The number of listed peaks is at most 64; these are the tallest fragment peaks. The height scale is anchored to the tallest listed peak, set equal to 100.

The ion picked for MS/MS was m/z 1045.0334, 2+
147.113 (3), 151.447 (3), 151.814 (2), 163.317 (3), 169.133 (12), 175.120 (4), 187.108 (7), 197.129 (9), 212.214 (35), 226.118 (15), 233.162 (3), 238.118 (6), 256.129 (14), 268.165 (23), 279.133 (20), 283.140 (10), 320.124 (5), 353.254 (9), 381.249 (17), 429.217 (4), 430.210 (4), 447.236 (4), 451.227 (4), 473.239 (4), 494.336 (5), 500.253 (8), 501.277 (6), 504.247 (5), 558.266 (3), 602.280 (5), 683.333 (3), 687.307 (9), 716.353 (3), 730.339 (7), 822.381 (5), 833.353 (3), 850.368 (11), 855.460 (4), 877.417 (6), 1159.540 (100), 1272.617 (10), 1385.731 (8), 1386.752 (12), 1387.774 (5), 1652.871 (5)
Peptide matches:
  VSSYPVALIPGQFQEYYK, 99%
Molecular formula: C100H145N21O28 | Cleavages seen: 9 of 17 | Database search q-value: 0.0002 | Protein: PHD finger protein 10 (PHF10, Q8WUB8) | Residues: 250-267 | Residues whose order the peaks leave open: V1-S2, S3-Y4, P5-L8, P10-Q12
Peaks accounted for: 147.113 is y1, 187.108 is b2, 256.129 is b3-H2O, 268.165 is PVA internal, 283.140 is PGQ internal, 381.249 is PVAL internal, 430.210 is PGQF internal, 473.239 is y3, 494.336 is PVALI internal, 558.266 is PGQFQ internal, 602.280 is y4, 687.307 is PGQFQE internal, 730.339 is y5, 877.417 is y6, 1159.540 is y9, 1272.617 is y10, 1652.871 is y14

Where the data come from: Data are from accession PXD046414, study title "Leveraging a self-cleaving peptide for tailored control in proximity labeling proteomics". Source organism: Homo sapiens. Digest: trypsin. The peptides were measured on Q Exactive HF. Multiply charged fragments may be listed at their singly charged m/z, since the data were charge-deconvoluted.